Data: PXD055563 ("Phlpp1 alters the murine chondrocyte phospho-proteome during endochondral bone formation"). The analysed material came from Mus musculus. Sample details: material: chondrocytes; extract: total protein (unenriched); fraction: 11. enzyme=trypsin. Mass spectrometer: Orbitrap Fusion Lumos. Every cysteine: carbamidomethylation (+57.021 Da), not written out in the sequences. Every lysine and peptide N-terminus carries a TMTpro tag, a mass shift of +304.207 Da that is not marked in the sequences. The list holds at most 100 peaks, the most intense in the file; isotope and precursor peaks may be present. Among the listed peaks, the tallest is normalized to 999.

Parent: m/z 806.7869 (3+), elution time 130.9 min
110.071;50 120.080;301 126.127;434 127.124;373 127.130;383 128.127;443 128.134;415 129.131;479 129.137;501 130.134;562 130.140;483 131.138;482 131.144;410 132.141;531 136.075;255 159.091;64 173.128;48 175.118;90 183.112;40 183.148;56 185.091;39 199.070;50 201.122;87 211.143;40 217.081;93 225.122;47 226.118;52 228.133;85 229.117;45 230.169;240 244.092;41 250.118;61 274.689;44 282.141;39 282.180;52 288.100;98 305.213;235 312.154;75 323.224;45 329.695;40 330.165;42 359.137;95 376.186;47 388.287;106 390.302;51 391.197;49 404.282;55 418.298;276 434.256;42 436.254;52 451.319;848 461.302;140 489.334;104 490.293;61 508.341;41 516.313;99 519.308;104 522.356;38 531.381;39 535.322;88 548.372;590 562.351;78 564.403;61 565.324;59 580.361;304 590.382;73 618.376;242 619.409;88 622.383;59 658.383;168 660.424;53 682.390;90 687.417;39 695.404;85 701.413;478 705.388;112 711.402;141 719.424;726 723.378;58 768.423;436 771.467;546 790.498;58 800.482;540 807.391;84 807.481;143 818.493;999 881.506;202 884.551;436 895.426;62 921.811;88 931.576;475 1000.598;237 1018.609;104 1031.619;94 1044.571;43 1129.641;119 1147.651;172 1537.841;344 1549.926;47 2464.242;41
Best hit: LAETVLSELNYLGMEK
ID confidence: 99%
Chemical formula: C96[13C]14H182N20[15N]4O33S | Monoisotopic mass: 2417.3373 Da | From protein: Beta-gamma crystallin domain containing 3 (Crybg3, A0A338P6N4) | Position in protein: 853-868
Labelled peaks: reporter at 126.13, reporter at 127.12, reporter at 127.13, reporter at 128.13, reporter at 128.13, reporter at 129.13, reporter at 129.14, reporter at 130.13, reporter at 130.14, reporter at 131.14, reporter at 131.14, reporter at 132.14, immonium Y at 136.08, TV-CO internal at 173.13, TV-H2O internal at 183.11, SE-H2O internal at 199.07, TV internal at 201.12, SE internal at 217.08, LN internal at 228.13, whole tag at 305.21, ETV-H2O internal at 312.15, ETV internal at 330.17, a1+ at 390.30, LNY internal at 391.20, b1+ at 418.30, y1+ at 451.32, b2+ at 489.33, y2-H2O+ at 562.35, y2+ at 580.36, a3+ at 590.38, b3+ at 618.38, b4-H2O+ at 701.41, y3+ at 711.40, b4+ at 719.42, y4+ at 768.42, a5+ at 790.50, b5-H2O+ at 800.48, b5+ at 818.49, y5+ at 881.51, b6+ at 931.58, b7-H2O+ at 1000.60, b7+ at 1018.61, y6+ at 1044.57, b8-H2O+ at 1129.64, b8+ at 1147.65, b11+ at 1537.84